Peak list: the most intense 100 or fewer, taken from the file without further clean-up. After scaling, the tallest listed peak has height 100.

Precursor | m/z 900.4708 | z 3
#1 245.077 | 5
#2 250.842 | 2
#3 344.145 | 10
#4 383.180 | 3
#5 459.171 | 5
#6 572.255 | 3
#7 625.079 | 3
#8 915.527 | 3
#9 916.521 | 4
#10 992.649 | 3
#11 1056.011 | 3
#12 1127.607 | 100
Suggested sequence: ETASGAVELQANTRITQRVEVVDGR - possible
Observed mass: 2698.391 Da
Peaks accounted for: 1127.607 b21(2+)

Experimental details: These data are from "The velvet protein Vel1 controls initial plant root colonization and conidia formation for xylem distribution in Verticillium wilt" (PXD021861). Taxonomy: Verticillium dahliae JR2. Mycelium grown 72 h in potato dextrose medium; lysate GFP-Trap pull-down, glycine elution, chloroform-methanol precipitation, RapiGest, trypsin digestion, StageTip cleanup; nanoLC on PepMap C18 50 cm column, Q Exactive HF, HCD, label-free quantification. Sample details: strain: JR2; material: mycelium; medium: potato dextrose medium; time: 72 h growth; extract: GFP-Trap affinity pull-down. Digestion enzyme: trypsin. Spectra were acquired on Q Exactive HF. Charge deconvolution was applied to those fragments whose charge was readable.